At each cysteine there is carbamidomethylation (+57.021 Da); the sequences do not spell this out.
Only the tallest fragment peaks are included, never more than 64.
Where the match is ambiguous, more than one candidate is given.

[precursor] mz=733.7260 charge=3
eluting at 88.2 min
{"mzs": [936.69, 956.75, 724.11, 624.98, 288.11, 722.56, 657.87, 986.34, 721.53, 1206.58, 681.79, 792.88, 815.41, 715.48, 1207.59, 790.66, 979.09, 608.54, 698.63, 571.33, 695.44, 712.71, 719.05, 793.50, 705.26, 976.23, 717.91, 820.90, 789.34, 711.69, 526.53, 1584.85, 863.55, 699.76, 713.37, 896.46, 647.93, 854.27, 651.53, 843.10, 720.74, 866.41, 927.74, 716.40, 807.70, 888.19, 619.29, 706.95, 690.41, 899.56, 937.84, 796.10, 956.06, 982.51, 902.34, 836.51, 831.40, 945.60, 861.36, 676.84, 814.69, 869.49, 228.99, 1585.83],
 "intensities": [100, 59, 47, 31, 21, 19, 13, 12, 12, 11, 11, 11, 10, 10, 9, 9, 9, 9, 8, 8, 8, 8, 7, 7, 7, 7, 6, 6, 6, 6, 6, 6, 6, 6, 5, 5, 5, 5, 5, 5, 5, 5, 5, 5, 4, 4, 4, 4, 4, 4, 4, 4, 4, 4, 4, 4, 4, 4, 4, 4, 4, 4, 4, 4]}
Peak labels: {"b2": 228.99, "y2": 288.11, "y5": 571.33, "y18+++": 624.98, "y19+++": 657.87, "y15-H2O++": 792.88, "b16++": 815.41, "b17++": 863.55, "y17++": 888.19, "y18++": 936.69, "b19++": 956.75, "y19++": 986.34, "y15-H2O": 1584.85}
Best hit: DIVPGDIVEVAVGDKVPADIR, carrying a sodium ion in place of a proton (+21.982 Da) at an undetermined site (0.25); or DIVPGDIVEVAVGDKVPADLR plus a sodium ion in place of a proton (+21.982 Da), site not determined (0.15)
The I/L forms fit the peaks equally well.
Precursor neutral mass: 2198.156 Da

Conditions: Taxonomy: Mus musculus. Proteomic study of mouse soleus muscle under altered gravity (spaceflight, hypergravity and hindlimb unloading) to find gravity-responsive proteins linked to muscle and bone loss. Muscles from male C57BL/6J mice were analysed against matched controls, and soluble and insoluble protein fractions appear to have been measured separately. The sample: strain: C57BL/6J; material: soleus muscle; treatment: hindlimb unloading. Digested with trypsin. The spectra were recorded on LTQ Orbitrap Elite. Fragments were measured at unit resolution, so match them within 0.5 m/z.